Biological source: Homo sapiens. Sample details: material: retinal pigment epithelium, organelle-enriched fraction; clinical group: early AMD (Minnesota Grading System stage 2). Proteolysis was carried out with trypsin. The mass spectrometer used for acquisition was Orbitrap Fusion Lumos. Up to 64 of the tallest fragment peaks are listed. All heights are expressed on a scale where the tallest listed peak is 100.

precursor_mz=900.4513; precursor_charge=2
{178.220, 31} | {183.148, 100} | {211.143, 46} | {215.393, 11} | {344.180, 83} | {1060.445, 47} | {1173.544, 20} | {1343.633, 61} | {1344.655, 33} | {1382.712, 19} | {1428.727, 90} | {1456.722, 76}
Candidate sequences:
1) RLWDVS(+27.99)C(+57.02)DLLGLPID: 30%
2) (+27.99)-RLWDVSC(+57.02)DLLGLPID: 5%
Precursor neutral mass: 1798.888 Da
Annotation under the best match: y3 +PID (344.180) | y12 (1344.655) | b8 (1060.445) | b9 +L (1173.544) | b11 +LG (1343.633) | b12 +L (1456.722) | a12 (1428.727) | int LP-CO (183.148) | int LP (211.143)